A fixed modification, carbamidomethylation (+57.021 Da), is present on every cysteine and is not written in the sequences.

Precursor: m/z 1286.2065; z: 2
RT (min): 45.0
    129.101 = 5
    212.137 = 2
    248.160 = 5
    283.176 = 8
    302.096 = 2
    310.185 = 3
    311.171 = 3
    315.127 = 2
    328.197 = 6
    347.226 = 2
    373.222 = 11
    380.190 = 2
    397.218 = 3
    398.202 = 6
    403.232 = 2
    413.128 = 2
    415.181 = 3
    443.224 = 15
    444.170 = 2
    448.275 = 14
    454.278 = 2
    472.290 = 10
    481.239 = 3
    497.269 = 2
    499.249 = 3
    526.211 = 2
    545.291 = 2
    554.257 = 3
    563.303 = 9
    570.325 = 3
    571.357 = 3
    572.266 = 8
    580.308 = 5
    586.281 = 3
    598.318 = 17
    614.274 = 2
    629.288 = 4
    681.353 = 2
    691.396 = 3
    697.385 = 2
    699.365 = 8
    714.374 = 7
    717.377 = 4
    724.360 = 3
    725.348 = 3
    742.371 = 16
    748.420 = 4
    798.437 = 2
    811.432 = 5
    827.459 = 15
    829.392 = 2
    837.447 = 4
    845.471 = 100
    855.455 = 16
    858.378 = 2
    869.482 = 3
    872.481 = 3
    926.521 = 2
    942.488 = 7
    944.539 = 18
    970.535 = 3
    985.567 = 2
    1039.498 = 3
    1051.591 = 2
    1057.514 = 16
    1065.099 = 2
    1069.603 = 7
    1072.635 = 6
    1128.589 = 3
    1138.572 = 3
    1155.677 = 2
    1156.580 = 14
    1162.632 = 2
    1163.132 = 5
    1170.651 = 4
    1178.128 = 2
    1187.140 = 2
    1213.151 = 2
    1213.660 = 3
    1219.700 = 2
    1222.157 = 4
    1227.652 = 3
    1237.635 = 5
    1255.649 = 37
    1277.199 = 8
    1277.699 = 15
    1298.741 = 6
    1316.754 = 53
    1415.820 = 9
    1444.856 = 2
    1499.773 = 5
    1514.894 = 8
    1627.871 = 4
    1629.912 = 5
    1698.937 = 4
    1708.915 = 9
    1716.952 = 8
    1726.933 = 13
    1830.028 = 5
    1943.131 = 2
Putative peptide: KAQDEGLLSDVVPFKVPGKDTVTK
Match confidence: high
PTMs: none; Formula: C115H191N29O37; Precursor error: +1.1 ppm; Matched intensity: 86%; Bond coverage: 22 of 23; From protein: Trifunctional enzyme subunit beta, mitochondrial (HADHB, P55084); Protein positions: 254-277; Organism: Homo sapiens; Precursor neutral mass: 2570.398 Da; Order taken from the database: A2-Q3
Fragment annotation:
mz,ion
248.16,y2
347.23,y3
448.28,y4
563.30,y5
691.40,y6
748.42,y7
845.47,y8
944.54,y9
1072.64,y10
1219.70,y11
1316.75,y12
1415.82,y13
1514.89,y14
1629.91,y15
1716.95,y16
1830.03,y17
1943.13,y18
1065.10,y20(2+)
1222.16,y23(2+)
328.20,b3
443.22,b4
572.27,b5
629.29,b6
742.37,b7
855.46,b8
942.49,b9
1057.51,b10
1156.58,b11
1255.65,b12
1499.77,b14
1627.87,b15
1726.93,b16
1162.63,b22(2+)
1213.15,b23(2+)
129.10,y1-H2O
545.29,y5-H2O
827.46,y8-H2O
926.52,y9-H2O
1298.74,y12-H2O
1698.94,y16-H2O
1178.13,y22-NH3(2+)
310.19,b3-H2O
311.17,b3-NH3
554.26,b5-H2O
724.36,b7-H2O
725.35,b7-NH3
837.45,b8-H2O
1039.50,b10-H2O
1138.57,b11-H2O
1237.64,b12-H2O
1708.92,b16-H2O
714.37,a7
1128.59,a11
1227.65,a12
1277.20,precursor-H2O(2+)
1277.70,precursor-NH3(2+)
283.18,int PGK
302.10,int DEG
315.13,int AQD
373.22,int PFK
398.20,int PGKD
415.18,int DEGL
444.17,int AQDE
472.29,int VPFK
499.25,int PGKDT
598.32,int PGKDTV
1213.66,b23(2+)+i

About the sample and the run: The sample was obtained from Homo sapiens. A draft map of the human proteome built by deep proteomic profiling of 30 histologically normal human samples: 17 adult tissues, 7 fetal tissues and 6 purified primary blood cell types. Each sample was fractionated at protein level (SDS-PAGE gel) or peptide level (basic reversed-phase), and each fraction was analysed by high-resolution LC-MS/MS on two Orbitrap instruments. Experimental condition: clinical group: histologically normal; time: fetal; material: testis; extract: basic reversed-phase peptide fractionation; method: basic reversed-phase fractionation, LTQ Orbitrap Elite; fraction: 25. Proteins were digested with trypsin. Precursors were fragmented using HCD.